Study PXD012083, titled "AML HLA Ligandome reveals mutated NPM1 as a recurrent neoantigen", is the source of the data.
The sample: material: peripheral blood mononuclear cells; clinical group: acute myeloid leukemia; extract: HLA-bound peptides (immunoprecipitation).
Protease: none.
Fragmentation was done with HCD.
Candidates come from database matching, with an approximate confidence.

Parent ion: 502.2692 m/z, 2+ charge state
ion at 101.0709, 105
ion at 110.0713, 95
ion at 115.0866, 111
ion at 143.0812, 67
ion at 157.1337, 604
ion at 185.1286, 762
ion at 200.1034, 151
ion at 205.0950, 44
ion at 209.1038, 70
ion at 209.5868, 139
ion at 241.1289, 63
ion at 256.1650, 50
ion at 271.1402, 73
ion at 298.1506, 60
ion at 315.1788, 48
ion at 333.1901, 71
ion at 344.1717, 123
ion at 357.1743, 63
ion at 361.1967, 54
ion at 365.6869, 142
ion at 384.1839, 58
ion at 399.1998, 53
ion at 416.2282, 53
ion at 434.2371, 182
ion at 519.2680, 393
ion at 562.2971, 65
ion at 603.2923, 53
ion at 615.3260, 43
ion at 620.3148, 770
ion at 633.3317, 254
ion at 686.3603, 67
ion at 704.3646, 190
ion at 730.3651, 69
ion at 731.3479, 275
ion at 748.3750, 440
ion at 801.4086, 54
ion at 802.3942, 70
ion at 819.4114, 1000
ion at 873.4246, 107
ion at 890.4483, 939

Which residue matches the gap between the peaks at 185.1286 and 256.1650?
Here the gap is 71.0364, a match for alanine (A) with its residue mass of 71.0371.

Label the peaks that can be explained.
101.07 [Q immonium]; 115.09 [internal AA-CO]; 143.08 [internal AA]; 157.13 [a2]; 185.13 [b2]; 200.10 [internal AQ]; 205.10 [y1]; 256.17 [b3]; 271.14 [internal AAQ]; 315.18 [internal GTR]; 344.17 [y2-NH3]; 361.20 [y2]; 365.69 [y6-H2O 2+]; 416.23 [internal TGTR]; 519.27 [y4]; 603.29 [y5-NH3]; 620.31 [y5]; 730.37 [y6-H2O]; 731.35 [y6-NH3]; 748.38 [y6]; 819.41 [y7]; 873.42 [y8-NH3]; 890.45 [y8]

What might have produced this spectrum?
{"IAAQTGTRW": "99%"}

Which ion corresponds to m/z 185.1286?
At m/z 185.1286 the ion is b2, which denotes the first 2 residues (IA), charge 1+.

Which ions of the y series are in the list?
y1, y2, y4, y5, y6, y7 and y8.